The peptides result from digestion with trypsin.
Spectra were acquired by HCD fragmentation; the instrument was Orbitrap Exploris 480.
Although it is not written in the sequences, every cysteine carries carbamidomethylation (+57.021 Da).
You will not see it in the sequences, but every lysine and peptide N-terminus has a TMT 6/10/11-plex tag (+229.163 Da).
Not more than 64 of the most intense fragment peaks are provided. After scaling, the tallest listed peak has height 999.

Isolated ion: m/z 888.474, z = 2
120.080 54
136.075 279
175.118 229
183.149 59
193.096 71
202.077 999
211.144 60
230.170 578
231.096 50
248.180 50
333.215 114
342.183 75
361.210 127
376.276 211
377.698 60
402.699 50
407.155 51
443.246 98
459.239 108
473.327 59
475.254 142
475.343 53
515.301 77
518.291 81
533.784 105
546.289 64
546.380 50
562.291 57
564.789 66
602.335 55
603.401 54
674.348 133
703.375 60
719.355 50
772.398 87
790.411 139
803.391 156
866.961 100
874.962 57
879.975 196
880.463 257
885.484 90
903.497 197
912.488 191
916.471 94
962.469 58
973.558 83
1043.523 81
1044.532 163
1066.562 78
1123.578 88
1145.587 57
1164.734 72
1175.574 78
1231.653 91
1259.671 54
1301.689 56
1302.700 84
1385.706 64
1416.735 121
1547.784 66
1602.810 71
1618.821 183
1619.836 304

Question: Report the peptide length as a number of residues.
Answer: 13 residues long.

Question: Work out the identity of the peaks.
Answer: y1 at 175.118, intact tag at 230.170, a1 at 333.215, b1 at 361.210, b2 at 475.254, y4 at 518.291, b3 at 546.289, b4 at 674.348, b5 at 803.391, b6 at 916.471, y8 at 973.558, b7 at 1044.532, b8 at 1145.587

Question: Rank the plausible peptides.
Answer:
  MNAQELQTLLTER | 90%

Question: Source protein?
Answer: Uncharacterized protein (EU348_01230, A0A411DHP2, Chryseobacterium indologenes), residues 1 to 13.

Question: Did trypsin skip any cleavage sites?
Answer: Zero missed sites.

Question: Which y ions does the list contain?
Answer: y1, y4 and y8.